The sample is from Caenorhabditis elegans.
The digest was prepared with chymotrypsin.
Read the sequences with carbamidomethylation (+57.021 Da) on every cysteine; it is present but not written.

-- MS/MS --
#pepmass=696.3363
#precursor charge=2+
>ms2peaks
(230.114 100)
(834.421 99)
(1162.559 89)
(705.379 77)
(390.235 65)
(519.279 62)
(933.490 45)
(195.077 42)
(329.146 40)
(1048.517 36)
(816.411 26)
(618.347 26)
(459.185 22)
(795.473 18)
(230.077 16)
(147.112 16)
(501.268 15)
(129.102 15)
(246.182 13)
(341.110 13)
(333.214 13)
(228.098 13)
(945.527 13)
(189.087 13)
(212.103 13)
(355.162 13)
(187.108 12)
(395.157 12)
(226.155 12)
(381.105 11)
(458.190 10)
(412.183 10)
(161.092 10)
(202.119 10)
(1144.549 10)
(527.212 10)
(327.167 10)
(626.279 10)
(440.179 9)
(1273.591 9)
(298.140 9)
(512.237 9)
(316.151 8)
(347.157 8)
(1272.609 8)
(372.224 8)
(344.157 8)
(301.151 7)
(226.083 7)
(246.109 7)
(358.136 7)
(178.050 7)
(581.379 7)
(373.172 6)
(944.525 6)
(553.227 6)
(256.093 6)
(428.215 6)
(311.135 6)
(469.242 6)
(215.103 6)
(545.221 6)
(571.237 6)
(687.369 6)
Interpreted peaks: 230.114 b2, 834.421 y8, 1162.559 y11, 705.379 y7, 390.235 y4, 519.279 y5, 933.490 y9, 329.146 int NDV, 1048.517 y10, 816.411 y8-H2O, 618.347 y6, 459.185 b4, 230.077 int ND, 147.112 y1, 501.268 y5-H2O, 129.102 y1-H2O, 246.182 y2, 333.214 y3, 212.103 b2-H2O, 187.108 int SV, 458.190 int NDVE, 202.119 a2, 1144.549 y11-H2O, 1273.591 y12-NH3, 298.140 int VES-H2O, 316.151 int VES, 1272.609 y12-H2O, 372.224 y4-H2O, 344.157 b3, 358.136 int QND, 373.172 int SVEG, 215.103 int DV, 687.369 y7-H2O
Top candidate: TQNDVESVEGSVK (99%)
PTMs: none
Calculated mass: 1390.6576 Da
Error: +0.3 ppm
Explained intensity: 74%
Protein match: E2F-associated phosphoprotein (CELE_F48E8.2, Q09395)
Location: 245-257
Taxon: Caenorhabditis elegans
Specificity: one end was not made by the enzyme
Order not shown by the fragments: T1-Q2